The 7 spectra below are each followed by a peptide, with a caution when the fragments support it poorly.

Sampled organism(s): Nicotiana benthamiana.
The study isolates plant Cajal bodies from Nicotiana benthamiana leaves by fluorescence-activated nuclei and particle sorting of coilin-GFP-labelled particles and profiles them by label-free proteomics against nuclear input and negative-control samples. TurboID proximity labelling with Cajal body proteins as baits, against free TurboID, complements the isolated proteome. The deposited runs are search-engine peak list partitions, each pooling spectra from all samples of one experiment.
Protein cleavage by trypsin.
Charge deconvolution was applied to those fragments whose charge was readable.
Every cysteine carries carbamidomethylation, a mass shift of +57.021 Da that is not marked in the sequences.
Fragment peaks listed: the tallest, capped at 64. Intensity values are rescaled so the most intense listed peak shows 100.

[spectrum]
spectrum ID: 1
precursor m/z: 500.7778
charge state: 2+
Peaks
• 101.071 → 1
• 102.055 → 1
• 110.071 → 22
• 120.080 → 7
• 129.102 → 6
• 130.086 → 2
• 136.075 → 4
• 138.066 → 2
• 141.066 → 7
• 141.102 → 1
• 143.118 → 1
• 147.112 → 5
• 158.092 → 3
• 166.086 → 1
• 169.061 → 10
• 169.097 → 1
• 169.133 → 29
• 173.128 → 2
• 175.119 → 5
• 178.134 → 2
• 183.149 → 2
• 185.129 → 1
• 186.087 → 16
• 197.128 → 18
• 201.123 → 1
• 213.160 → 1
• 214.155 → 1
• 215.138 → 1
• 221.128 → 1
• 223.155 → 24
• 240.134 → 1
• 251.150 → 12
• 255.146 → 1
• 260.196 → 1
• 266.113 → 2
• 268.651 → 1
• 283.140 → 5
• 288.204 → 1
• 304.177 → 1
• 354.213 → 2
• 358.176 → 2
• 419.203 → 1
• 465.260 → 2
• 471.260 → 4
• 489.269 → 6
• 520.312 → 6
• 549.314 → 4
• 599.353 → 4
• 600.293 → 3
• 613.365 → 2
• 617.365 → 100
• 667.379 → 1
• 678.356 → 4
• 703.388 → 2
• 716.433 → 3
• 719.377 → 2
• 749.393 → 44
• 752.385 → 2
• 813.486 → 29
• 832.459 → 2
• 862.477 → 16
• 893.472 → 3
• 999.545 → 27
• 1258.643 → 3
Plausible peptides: {"HIAELNFR picked at isotope +1": 0.90}
PTMs: none
Formula: C45H70N14O12
Theoretical neutral mass: 998.5298 Da
Annotated peaks:
749.393	y6
223.155	a2
110.071	immonium H
862.477	y7
251.150	b2
120.080	immonium F
175.119	y1
678.356	b6
549.314	y4
158.092	y1-NH3
304.177	b3-H2O
102.055	immonium E
419.203	y3-NH3

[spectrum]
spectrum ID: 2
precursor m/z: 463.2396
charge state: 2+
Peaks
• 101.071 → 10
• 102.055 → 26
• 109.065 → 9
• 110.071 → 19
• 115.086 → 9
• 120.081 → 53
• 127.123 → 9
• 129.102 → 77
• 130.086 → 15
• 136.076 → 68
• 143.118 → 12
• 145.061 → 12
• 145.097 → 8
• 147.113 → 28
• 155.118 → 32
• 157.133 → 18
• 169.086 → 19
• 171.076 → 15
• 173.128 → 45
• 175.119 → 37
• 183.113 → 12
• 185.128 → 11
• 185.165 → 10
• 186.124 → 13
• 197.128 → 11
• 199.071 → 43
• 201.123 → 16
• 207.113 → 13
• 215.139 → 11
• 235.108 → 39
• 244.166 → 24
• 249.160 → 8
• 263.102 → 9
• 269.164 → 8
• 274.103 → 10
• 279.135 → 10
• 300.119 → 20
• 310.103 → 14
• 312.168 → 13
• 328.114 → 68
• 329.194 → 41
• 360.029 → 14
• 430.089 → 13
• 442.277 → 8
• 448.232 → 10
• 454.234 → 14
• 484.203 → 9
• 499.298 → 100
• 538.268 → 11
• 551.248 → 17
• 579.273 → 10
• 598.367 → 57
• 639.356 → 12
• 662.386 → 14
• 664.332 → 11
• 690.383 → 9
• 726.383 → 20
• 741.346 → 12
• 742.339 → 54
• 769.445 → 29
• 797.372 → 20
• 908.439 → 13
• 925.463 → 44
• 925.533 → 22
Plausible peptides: {"(+26)-DGEVGIPGR": 0.85, "something unlisted": 0.15}
PTMs: an acetaldehyde adduct on the N-terminus
Theoretical neutral mass: 924.4665 Da
Annotated peaks:
499.298	y5
328.114	b3
598.367	y6
199.071	b2
329.194	y3
175.119	y1
102.055	immonium E
300.119	a3
171.076	a2
310.103	b3-H2O
454.234	prec-H2O++
312.168	y3-NH3
579.273	b6-H2O
484.203	b5
442.277	y4

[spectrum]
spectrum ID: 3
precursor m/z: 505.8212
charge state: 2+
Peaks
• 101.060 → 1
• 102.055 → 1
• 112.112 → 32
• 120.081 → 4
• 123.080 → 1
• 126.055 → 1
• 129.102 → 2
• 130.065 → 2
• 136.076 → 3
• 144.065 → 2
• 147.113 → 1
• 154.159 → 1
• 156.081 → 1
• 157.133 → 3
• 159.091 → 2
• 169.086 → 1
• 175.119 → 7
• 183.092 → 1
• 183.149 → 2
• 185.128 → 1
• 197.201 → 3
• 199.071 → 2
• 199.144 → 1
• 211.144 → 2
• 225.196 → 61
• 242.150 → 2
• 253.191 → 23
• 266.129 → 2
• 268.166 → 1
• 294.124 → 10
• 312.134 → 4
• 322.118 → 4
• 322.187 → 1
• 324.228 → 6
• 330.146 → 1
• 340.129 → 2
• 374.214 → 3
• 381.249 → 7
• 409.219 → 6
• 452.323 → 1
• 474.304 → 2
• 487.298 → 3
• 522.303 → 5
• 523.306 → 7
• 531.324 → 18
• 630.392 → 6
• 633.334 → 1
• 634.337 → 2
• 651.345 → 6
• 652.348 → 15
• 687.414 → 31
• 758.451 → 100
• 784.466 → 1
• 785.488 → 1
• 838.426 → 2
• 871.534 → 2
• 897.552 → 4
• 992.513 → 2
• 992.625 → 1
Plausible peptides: {"(+26)-LLAGVGSVLR": 0.85, "something unlisted": 0.15}
PTMs: an acetaldehyde adduct on the N-terminus
Theoretical neutral mass: 1009.6284 Da
Annotated peaks:
758.451	y8
225.196	a2
112.112	a1
687.414	y7
253.191	b2
531.324	y5
175.119	y1
381.249	b4
324.228	b3
630.392	y6
157.133	internal LA-CO
871.534	y9
242.150	internal LAG
474.304	y4
185.128	internal LA

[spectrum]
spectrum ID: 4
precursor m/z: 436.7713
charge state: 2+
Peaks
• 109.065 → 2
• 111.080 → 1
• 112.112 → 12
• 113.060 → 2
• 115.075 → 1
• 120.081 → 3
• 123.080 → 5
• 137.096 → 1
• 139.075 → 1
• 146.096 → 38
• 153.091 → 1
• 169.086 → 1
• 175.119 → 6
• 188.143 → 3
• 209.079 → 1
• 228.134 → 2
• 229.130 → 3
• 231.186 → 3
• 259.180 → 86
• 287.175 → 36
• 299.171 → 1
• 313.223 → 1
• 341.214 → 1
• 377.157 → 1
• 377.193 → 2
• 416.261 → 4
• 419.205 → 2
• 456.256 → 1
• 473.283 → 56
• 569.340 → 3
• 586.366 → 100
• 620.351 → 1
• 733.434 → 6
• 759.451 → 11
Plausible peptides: {"(+26)-IFIGGLAR": 0.85, "something unlisted": 0.15}
PTMs: an acetaldehyde adduct on the N-terminus
Theoretical neutral mass: 871.5280 Da
Annotated peaks:
586.366	y6
259.180	a2
473.283	y5
287.175	b2
112.112	a1
733.434	y7
175.119	y1
416.261	y4
569.340	y6-NH3
120.081	immonium F
229.130	y2-NH3
228.134	internal IGG
299.171	internal GGLA
456.256	y5-NH3

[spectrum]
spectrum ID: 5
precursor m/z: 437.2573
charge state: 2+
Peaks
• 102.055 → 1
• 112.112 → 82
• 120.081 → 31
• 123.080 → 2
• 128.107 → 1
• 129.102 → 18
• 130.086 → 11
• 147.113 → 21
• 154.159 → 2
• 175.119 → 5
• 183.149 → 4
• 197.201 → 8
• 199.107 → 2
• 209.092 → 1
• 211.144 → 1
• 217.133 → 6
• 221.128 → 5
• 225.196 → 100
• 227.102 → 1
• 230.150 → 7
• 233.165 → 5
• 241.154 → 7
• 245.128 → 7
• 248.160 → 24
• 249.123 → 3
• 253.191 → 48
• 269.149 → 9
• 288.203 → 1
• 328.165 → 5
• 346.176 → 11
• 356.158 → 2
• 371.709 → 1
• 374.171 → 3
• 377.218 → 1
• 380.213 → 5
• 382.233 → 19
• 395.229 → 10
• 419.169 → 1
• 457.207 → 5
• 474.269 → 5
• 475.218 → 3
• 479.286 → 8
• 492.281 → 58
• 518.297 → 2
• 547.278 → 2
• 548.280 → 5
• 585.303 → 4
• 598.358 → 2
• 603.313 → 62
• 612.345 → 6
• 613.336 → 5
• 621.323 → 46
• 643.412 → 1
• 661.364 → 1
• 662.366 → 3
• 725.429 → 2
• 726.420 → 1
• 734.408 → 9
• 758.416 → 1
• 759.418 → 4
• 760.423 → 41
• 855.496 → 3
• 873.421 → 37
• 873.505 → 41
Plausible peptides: {"(+26)-LLEPFTK": 0.60, "(+26)-ILEPFTK": 0.25, "something unlisted": 0.15}
The sequence fits with Ile and with Leu.
Annotated peaks (first sequence):
225.196	a2
112.112	a1
603.313	y5-H2O
492.281	y4
253.191	b2
621.323	y5
873.505	prec
120.081	immonium F
248.160	y2
147.113	y1
382.233	b3
129.102	y1-H2O
130.086	y1-NH3
346.176	internal PFT
395.229	y3
734.408	y6
479.286	b4
245.128	internal PF
230.150	y2-H2O
217.133	internal PF-CO
328.165	internal PFT-H2O
474.269	y4-H2O
221.128	internal FT-CO
475.218	internal EPFT
374.171	internal EPF
249.123	internal FT
356.158	internal EPF-H2O
199.107	internal EP-CO
377.218	y3-H2O
102.055	immonium E
209.092	internal EP-H2O
227.102	internal EP

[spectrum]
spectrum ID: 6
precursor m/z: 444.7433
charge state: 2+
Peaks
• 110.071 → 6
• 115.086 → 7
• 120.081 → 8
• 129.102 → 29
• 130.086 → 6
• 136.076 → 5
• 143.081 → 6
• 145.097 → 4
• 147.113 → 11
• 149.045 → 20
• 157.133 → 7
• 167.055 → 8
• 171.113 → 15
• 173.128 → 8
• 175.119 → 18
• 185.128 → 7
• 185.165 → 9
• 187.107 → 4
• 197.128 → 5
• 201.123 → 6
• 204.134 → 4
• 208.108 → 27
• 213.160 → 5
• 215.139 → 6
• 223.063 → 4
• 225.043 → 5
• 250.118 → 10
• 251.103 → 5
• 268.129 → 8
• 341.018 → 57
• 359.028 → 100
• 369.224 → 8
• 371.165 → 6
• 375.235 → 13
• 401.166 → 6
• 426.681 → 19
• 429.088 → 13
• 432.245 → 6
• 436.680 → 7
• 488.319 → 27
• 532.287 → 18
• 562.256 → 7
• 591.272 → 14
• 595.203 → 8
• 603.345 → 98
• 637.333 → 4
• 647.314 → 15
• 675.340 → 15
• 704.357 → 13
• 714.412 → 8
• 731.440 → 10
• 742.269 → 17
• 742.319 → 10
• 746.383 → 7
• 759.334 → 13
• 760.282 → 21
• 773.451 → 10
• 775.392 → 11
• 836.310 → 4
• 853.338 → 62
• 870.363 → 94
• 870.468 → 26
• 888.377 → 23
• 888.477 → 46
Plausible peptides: {"(ac)-DKDLSLR": 0.85, "DK(ac)DLSLR": 0.05}
The site of the modification is ambiguous.
PTMs: acetylation on the N-terminus
Formula: C37H65N11O14
Theoretical neutral mass: 887.4712 Da
Annotated peaks (first sequence):
603.345	y5
888.477	prec
488.319	y4
175.119	y1
375.235	y3
731.440	y6
714.412	y6-NH3
268.129	b2-H2O
401.166	b3

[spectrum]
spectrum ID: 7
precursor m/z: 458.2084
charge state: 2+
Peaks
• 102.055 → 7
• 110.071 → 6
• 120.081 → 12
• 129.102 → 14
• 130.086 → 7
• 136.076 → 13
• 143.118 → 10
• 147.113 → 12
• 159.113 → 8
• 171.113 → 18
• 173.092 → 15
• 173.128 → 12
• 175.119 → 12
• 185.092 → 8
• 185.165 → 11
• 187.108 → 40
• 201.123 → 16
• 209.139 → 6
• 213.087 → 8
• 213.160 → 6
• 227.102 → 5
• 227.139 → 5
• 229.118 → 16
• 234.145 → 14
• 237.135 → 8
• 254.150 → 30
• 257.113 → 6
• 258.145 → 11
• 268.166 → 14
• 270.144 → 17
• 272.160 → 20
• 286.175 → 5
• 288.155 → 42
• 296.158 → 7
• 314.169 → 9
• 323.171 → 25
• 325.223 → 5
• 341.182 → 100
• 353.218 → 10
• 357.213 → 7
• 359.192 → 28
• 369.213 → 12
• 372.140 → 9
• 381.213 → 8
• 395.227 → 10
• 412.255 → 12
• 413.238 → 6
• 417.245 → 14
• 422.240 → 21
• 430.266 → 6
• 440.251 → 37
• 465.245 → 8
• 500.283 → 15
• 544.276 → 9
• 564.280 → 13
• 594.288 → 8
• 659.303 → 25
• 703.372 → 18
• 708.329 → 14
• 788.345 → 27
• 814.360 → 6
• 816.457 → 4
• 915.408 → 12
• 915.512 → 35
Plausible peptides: {"(+26)-TEDYFSK": 0.80, "something unlisted": 0.20}
Annotated peaks:
788.345	y6
659.303	y5
229.118	a2
129.102	y1-H2O
234.145	y2
136.076	immonium Y
147.113	y1
915.408	prec
120.081	immonium F
372.140	b3
544.276	y4
381.213	y3
130.086	y1-NH3
102.055	immonium E
257.113	b2